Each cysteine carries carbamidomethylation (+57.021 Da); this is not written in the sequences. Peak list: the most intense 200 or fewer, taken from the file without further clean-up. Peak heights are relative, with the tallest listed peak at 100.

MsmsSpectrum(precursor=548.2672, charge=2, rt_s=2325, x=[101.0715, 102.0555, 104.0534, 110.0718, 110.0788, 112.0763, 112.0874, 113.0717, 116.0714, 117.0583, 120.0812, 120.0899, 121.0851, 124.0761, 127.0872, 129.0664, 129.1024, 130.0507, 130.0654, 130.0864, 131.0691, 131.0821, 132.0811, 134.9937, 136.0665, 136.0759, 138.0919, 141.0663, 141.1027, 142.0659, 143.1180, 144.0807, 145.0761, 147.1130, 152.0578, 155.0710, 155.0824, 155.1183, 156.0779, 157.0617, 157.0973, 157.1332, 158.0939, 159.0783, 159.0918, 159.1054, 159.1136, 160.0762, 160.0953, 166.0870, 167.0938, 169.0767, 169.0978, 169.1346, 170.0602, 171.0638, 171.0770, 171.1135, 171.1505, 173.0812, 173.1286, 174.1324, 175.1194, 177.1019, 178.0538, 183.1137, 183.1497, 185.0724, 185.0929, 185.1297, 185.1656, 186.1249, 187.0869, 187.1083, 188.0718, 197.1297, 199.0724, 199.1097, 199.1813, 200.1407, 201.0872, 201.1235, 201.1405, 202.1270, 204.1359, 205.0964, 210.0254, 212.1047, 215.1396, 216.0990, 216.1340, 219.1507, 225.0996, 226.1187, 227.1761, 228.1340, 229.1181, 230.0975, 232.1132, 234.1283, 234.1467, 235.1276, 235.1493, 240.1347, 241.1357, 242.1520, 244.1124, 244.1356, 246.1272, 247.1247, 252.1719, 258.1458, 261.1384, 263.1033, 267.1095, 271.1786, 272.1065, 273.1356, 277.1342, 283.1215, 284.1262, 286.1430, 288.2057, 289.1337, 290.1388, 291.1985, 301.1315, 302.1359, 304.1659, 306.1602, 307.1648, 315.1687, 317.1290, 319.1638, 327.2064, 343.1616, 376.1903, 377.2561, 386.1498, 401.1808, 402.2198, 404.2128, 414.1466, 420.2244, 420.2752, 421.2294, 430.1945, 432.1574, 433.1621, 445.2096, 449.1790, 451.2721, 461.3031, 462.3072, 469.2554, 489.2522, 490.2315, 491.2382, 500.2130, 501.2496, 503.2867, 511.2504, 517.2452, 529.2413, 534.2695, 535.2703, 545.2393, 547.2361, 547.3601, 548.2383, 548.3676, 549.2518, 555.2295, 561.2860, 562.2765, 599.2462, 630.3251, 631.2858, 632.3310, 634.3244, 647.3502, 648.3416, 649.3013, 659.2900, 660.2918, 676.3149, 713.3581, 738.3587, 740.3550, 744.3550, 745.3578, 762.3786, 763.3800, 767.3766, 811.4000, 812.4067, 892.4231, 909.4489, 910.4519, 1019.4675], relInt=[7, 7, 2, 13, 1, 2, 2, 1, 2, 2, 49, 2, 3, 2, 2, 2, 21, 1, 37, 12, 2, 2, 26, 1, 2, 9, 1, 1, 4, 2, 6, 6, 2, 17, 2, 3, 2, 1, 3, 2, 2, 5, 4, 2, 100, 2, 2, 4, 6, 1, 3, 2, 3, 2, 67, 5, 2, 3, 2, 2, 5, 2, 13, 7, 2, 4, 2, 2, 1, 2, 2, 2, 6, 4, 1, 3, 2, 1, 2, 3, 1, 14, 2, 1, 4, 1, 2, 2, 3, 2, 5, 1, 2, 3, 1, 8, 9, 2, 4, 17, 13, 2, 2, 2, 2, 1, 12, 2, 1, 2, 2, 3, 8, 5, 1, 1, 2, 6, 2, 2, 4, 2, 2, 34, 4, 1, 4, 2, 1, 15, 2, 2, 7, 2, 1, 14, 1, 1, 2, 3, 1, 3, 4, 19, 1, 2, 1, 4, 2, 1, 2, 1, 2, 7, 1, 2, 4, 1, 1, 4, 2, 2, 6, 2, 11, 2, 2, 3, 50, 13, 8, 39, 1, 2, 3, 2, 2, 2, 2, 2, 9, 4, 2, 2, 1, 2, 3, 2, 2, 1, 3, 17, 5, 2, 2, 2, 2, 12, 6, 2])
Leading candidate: WFDLNWSK (secure)
Chemical formula: C54H70N12O13 | Theoretical neutral mass: 1094.5185 Da | Precursor mass error: +1.2 ppm | Intensity explained: 33% | Bond coverage: 7 of 7 | Termini: one end was not made by the enzyme
Ion assignments: 147.1130 y1, 234.1467 y2, 420.2244 y3, 534.2695 y4, 647.3502 y5, 762.3786 y6, 909.4489 y7, 449.1790 b3, 676.3149 b5, 129.1024 y1-H2O, 130.0864 y1-NH3, 216.1340 y2-H2O, 402.2198 y3-H2O, 517.2452 y4-NH3, 630.3251 y5-NH3, 745.3578 y6-NH3, 892.4231 y7-NH3, 659.2900 b5-NH3, 306.1602 a2, 343.1616 int(DLN), 376.1903 int(FDL), 490.2315 int(FDLN), 501.2496 int(LNWS), 529.2413 int(DLNW), 120.0812 immonium F, 159.0918 immonium W, 121.0851 immonium F iso1, 235.1493 y2 iso1, 307.1648 a2 iso1, 421.2294 y3 iso1, 491.2382 int(FDLN) iso1, 535.2703 y4 iso1, 660.2918 b5-NH3 iso1, 763.3800 y6 iso1, 910.4519 y7 iso1

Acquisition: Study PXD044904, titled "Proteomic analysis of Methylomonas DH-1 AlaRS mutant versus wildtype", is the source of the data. This sample is of Methylomonas sp. origin. The digestion used trypsin. MS instrument: Q Exactive Plus | fragmentation: HCD.